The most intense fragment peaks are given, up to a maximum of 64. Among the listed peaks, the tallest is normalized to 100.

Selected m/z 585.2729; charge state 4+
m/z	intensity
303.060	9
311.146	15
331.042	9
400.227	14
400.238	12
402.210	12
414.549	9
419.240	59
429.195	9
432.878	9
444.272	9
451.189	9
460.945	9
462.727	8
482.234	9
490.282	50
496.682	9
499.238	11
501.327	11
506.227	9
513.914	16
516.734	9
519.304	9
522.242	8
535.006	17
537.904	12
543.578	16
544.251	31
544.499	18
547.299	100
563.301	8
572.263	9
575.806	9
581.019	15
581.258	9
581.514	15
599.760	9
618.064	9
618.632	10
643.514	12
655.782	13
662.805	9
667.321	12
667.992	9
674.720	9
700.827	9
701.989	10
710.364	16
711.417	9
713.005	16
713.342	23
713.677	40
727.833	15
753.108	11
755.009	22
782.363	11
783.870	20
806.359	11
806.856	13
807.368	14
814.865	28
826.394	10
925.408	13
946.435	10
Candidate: SNHRYNIERMPDDYGAPRF, probability 90%
Modified residues: none | Chemical formula: C101H148N32O31S | Protein's organism: Mus musculus | Observed mass: 2337.062 Da | Order not fixed by the main ion series: S1-N2, R4-N6, I7-E8, R9-D13, P17-F19
Ions assigned: a3+ at 311.146; y3-NH3+ at 402.210; y3+ at 419.240; y4+ at 490.282; y17++++ at 535.006; b13+++ at 543.578; y5+ at 547.299; precursor-NH3++++ at 581.019; y11++ at 662.805; y16+++ at 667.321; y6+ at 710.364; y17+++ at 713.005; y17+++ isotope at 713.342; y17+++ 2nd isotope at 713.677; y13++ at 783.870; b13-NH3++ at 806.359; b13-NH3++ isotope at 806.856; y7-H2O+ at 807.368; b13++ at 814.865

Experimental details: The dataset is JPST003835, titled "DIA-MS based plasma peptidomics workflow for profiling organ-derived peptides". The biological material was derived from Mus musculus. Sample conditions: material: kidney; extract: endogenous peptide extract. Protease digestion: not performed. MS used: timsTOF HT.